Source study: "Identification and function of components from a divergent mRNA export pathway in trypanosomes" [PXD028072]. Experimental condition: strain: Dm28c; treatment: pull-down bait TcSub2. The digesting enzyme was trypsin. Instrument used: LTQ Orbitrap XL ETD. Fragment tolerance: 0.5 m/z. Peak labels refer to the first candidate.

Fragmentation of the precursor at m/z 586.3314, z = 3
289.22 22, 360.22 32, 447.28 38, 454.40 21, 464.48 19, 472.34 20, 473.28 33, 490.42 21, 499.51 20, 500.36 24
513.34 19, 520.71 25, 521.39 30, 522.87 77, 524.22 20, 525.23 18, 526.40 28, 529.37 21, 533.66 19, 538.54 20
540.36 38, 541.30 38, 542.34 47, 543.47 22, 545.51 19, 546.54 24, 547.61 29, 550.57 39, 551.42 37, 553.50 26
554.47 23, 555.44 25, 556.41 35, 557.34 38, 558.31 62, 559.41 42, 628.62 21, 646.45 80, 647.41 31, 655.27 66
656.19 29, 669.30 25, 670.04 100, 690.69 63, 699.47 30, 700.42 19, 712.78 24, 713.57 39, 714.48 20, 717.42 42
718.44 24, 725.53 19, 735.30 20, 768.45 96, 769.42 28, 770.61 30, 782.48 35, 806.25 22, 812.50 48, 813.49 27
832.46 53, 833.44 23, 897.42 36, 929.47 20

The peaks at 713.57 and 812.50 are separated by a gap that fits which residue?
The difference is 98.93, which corresponds to valine (V), residue mass 99.07.

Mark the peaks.
y3 +AAK (289.22) | y4 +A (360.22) | y5 +S (447.28) | y7 +AQ (646.45) | y8 +A (717.42) | y9 +D (832.46) | y10^2 +L (473.28) | y11^2 +V (522.87) | b5 (529.37) | b7 +AI (713.57) | b8 +V (812.50) | b11^2 +LDA (556.41) | b16^2 (770.61) | b17^2 +A (806.25) | b9-H2O^2 (454.40) | b14^2 or y8-H2O (699.47) | y7 iso1 (647.41) | b7 iso1 (714.48) | y8 iso1 (718.44) | b8 iso1 (813.49) | y9 iso1 (833.44)

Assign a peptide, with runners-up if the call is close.
LKDATAIVLDAAQSAAAK (prob. 0.99)

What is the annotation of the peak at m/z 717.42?
That peak, m/z 717.42, is y8: the last 8 residues (AAQSAAAK), charge 1+.

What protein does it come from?
Uncharacterized protein (C3747_18g368, A0A2V2XA92), residues 145 to 162; number of other genes with the same peptide: 2.

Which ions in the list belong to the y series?
y3, y4, y5, y7, y8, y9, y10 and y11.